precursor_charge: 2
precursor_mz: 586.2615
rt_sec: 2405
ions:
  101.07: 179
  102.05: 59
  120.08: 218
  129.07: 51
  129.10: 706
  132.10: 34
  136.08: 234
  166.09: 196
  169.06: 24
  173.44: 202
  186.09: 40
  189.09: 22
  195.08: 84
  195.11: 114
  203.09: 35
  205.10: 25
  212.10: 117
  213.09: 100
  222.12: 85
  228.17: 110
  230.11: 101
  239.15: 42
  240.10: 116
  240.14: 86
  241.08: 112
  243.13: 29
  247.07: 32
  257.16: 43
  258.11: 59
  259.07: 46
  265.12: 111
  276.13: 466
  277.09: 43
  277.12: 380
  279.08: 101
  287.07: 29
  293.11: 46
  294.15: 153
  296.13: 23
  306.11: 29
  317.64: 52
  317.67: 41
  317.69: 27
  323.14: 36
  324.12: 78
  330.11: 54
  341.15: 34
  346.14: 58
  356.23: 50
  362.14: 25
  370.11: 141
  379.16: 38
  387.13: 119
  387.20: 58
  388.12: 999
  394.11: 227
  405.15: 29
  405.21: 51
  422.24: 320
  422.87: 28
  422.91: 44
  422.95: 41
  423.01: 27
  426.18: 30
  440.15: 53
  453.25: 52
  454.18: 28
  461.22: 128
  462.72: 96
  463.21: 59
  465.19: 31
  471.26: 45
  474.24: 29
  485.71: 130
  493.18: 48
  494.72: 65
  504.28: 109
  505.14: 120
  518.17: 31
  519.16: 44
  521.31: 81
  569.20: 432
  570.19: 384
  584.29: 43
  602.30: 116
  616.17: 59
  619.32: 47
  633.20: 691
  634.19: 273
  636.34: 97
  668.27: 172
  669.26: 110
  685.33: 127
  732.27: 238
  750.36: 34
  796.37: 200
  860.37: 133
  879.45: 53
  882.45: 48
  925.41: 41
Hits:
1. QEM[+15.9949]MDVKQF 99%
PTMs: oxidation on M3
Monoisotopic mass: 1170.5049 Da
Error: +3.0 ppm
Share of listed intensity explained: 53%
Backbone bonds with an ion: 7 of 8
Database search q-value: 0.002
Source protein: Acyl-protein thioesterase 1 (LYPLA1, O75608)
Residues the ladder does not order: Q1-E2
Fragment ions:
388.12,b3-NH3
633.20,b5-H2O
276.13,y2-H2O
277.12,y2-NH3
422.24,y3
634.19,b5-NH3
732.27,b6-H2O
394.11,int(M[+15.9949]MD)
120.08,Imm-F
166.09,y1
101.07,a1
294.15,y2
860.37,b7-H2O
387.13,b3-H2O
240.10,b2-H2O
241.08,b2-NH3
228.17,int(VK)
504.28,y4-NH3
230.11,a2
279.08,int(M[+15.9949]M)
636.34,y5
521.31,y4
494.72,b8-H2O 2+
102.05,Imm-E
258.11,b2
346.14,int(MDV)
405.21,y3-NH3
356.23,int(VKQ)
493.18,int(M[+15.9949]MDV)
619.32,y5-NH3
259.07,int(EM[+15.9949]-H2O)
471.26,int(DVKQ)
519.16,b4-NH3
257.16,int(KQ)
277.09,int(EM[+15.9949])
341.15,b3-CH4SO
750.36,y6-NH3
247.07,int(MD)
518.17,b4-H2O
405.15,b3
474.24,int(MDVK)

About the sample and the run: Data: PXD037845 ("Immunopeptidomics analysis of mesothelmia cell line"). The sample was sourced from Homo sapiens. Cryomilled cells lysed in IGEPAL buffer; HLA-I complexes captured with W6/32 antibody, eluted with 10% acetic acid, RP-HPLC fractionated into 48 fractions concatenated to 10; nanoLC C18 Orbitrap Fusion DDA, HCD, no enzyme. Sample preparation did not include digestion with a protease. Data were collected on Orbitrap Fusion.